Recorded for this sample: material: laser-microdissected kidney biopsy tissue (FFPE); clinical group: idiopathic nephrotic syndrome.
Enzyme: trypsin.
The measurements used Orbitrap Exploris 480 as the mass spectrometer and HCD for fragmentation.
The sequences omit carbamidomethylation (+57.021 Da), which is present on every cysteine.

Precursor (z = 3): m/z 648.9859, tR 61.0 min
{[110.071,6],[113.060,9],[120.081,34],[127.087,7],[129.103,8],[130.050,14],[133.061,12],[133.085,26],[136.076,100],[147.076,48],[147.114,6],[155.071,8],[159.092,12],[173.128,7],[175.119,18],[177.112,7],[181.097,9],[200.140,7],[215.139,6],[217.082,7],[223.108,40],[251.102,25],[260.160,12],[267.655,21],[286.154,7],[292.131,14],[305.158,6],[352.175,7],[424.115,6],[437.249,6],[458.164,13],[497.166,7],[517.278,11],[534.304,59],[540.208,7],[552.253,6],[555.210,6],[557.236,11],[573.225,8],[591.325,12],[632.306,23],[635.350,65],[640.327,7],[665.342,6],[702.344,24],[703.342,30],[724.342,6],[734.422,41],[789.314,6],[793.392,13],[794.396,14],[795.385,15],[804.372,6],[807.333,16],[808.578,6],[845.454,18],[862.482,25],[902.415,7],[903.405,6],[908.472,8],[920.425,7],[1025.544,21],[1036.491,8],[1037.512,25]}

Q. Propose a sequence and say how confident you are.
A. SYVNNNDIYQVTPVYR (confident, 99%)

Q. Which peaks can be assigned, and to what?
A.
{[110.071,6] none,[113.060,9] none,[120.081,34] none,[127.087,7] none,[129.103,8] none,[130.050,14] none,[133.061,12] none,[133.085,26] none,[136.076,100] imm Y,[147.076,48] none,[147.114,6] none,[155.071,8] none,[159.092,12] none,[173.128,7] none,[175.119,18] y1,[177.112,7] none,[181.097,9] none,[200.140,7] none,[215.139,6] none,[217.082,7] none,[223.108,40] a2,[251.102,25] b2,[260.160,12] none,[267.655,21] y4(2+),[286.154,7] none,[292.131,14] YQ internal,[305.158,6] none,[352.175,7] none,[424.115,6] none,[437.249,6] y3,[458.164,13] NNND internal,[497.166,7] none,[517.278,11] y4-NH3,[534.304,59] y4,[540.208,7] none,[552.253,6] none,[555.210,6] none,[557.236,11] none,[573.225,8] none,[591.325,12] none,[632.306,23] none,[635.350,65] y5,[640.327,7] none,[665.342,6] none,[702.344,24] none,[703.342,30] none,[724.342,6] none,[734.422,41] y6,[789.314,6] b7-H2O,[793.392,13] none,[794.396,14] none,[795.385,15] none,[804.372,6] none,[807.333,16] b7,[808.578,6] none,[845.454,18] y7-NH3,[862.482,25] y7,[902.415,7] b8-H2O,[903.405,6] none,[908.472,8] none,[920.425,7] b8,[1025.544,21] y8,[1036.491,8] none,[1037.512,25] none}

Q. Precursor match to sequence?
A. From the calculated m/z, 648.9865, an error of -1.0 ppm follows.

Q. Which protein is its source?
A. Tubulointerstitial nephritis antigen-like (TINAGL1, Q9GZM7), residues 330 to 345.

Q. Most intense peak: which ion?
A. Peak m/z 136.076 -> imm Y: the immonium ion of tyrosine.

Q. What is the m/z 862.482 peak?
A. The peak at m/z 862.482 comes from y7, that is, the last 7 residues (QVTPVYR), charge 1+.